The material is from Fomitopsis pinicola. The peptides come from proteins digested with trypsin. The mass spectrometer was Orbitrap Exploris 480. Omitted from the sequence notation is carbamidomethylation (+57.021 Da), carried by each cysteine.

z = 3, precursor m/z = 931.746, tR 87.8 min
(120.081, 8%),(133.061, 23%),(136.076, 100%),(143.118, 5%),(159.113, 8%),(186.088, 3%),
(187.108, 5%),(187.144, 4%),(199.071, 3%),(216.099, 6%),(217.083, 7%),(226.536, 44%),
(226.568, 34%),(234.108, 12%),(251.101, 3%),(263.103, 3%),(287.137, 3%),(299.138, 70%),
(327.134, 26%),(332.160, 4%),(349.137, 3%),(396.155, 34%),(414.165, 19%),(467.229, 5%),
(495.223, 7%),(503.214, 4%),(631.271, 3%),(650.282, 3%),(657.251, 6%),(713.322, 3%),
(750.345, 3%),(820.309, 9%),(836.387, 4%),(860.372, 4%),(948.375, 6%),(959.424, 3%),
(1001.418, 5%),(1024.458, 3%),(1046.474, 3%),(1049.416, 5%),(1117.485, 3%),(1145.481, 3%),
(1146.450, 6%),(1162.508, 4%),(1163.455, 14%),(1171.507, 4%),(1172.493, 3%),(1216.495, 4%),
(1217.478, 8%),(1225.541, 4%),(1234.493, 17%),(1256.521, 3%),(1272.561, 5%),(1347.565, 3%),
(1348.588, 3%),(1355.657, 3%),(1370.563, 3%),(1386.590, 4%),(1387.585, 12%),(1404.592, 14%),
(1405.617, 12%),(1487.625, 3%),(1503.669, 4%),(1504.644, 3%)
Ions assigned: 136.076: imm. Y | 299.138: a2 | 396.155: b3-H2O | 327.134: b2 | 133.061: y1 | 414.165: b3 | 1234.493: y11 | 1163.455: y10 | 1404.592: y13 | 1387.585: y13-NH3 | 234.108: y2 | 820.309: y7 | 120.081: imm. F | 159.113: int(SV-CO) | 1217.478: y11-NH3 | 495.223: b4-H2O | 217.083: y2-NH3 | 948.375: y8 | 216.099: y2-H2O | 657.251: y6 | 187.108: int(SV) | 1272.561: b11-H2O | 1049.416: y9 | 1503.669: y14 | 1162.508: b10 | 1216.495: y11-H2O | 1386.590: y13-H2O | 186.088: int(NA) | 959.424: b8-H2O | 1145.481: b10-NH3 | 287.137: int(TNA) | 1347.565: y12 | 251.101: int(YS) | 263.103: int(FD)
Best hit: YYSVFDTTNAQVGIANTQYTNADTN plus a sodium ion in place of a proton (+21.982 Da), site not determined
Confidence: high
Alternative assignments: -